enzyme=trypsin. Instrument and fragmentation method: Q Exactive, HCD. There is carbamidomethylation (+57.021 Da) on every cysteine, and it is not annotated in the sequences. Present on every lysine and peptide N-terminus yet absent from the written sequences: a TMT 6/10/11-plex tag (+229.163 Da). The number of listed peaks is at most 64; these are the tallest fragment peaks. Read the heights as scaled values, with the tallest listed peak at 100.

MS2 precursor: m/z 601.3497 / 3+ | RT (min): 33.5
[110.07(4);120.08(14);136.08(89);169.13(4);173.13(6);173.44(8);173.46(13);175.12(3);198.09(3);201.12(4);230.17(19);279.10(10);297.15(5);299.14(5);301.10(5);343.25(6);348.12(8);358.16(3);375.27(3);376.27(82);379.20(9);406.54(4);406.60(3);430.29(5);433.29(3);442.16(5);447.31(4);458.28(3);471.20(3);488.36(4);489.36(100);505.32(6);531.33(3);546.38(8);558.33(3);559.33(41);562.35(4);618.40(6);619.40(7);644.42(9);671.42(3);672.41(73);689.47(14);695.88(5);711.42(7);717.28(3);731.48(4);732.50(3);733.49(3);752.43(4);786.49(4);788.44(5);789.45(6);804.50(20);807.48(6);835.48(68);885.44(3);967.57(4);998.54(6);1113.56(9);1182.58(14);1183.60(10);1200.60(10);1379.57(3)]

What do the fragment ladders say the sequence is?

From precursor m/z 601.3497 and charge 3+, the neutral mass comes to 1801.027 Da.

Starting from water plus a proton (19.018), the y series reads from the C-terminus:
y1 376.27: +357.25 = K(+229.16)
y2 489.36: +113.09 = L/I
y4 689.47: +200.11 = a gap consistent with L/I + S, or T + V
y5 804.50: +115.03 = D
y6 967.57: +163.07 = Y
From the final y ion to the whole peptide (MH+): 834.46 = residues left unassigned

With a proton (1.007) as the starting point, the b ladder from the N-terminus reads:
b1 343.25: +342.24 = L/I with the terminal +229.16
b2 430.29: +87.04 = S
b3 559.33: +129.04 = E
b4 672.41: +113.08 = L/I
b5 835.48: +163.07 = Y
b6 998.54: +163.06 = Y
b7 1113.56: +115.02 = D
b8 1200.60: +87.04 = S
Mass difference, last b ion to MH+ minus H2O: 583.42 = residues left unassigned

The complement of y 489.36 lies 113.08 from b 1200.60: L/I

The match is the peptide LSEIYYDSLLK. Its calculated mass is 1801.028 Da. The masses do not tell L from I, so that choice is not read from the ladders.

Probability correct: 99%
Peak annotations: 136.08 [Y immonium], 173.13 [internal SL-CO], 201.12 [internal SL], 230.17 [tag ion], 279.10 [internal YD], 343.25 [b1], 376.27 [y1], 430.29 [b2], 442.16 [internal YYD], 489.36 [y2], 531.33 [a3], 559.33 [b3], 644.42 [a4], 672.41 [b4], 689.47 [y4], 786.49 [y5-H2O], 804.50 [y5], 807.48 [a5], 835.48 [b5], 967.57 [y6], 998.54 [b6], 1113.56 [b7], 1182.58 [b8-H2O], 1200.60 [b8]